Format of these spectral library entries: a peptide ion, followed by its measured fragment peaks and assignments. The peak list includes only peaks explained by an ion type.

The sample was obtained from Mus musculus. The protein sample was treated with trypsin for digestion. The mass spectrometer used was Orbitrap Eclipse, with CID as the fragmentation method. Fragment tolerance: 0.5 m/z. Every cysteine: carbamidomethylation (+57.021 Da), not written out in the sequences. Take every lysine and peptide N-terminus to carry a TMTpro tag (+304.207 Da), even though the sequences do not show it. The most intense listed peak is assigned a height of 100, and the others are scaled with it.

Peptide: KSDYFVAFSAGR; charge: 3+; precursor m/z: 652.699
470.37	100	b3^2
537.39	10	y5
538.56	4	y5 M+1
551.99	18	b4^2
625.43	17	b5^2
646.88	7	precursor-18^3
675.16	22	b6^2
707.53	6	y7
854.62	7	y8
1017.50	27	y9
1219.69	4	y11
Confidence: 99%

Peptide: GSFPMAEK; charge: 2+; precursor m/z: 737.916
362.24	8	b1
421.18	3	a2
449.27	19	b2
451.31	44	y1
452.36	4	y1 M+1
568.31	20	a3
580.35	15	y2
596.29	62	b3
597.27	8	b3 M+1
651.36	19	y3
728.88	18	precursor-18^2
782.40	6	y4
796.46	3	a5
824.45	19	b5
879.40	100	y5
880.42	14	y5 M+1
895.53	21	b6
1024.43	44	b7
1025.31	5	b7 M+1
1026.46	26	y6
1027.48	5	y6 M+1
1113.58	11	y7
Confidence: 99%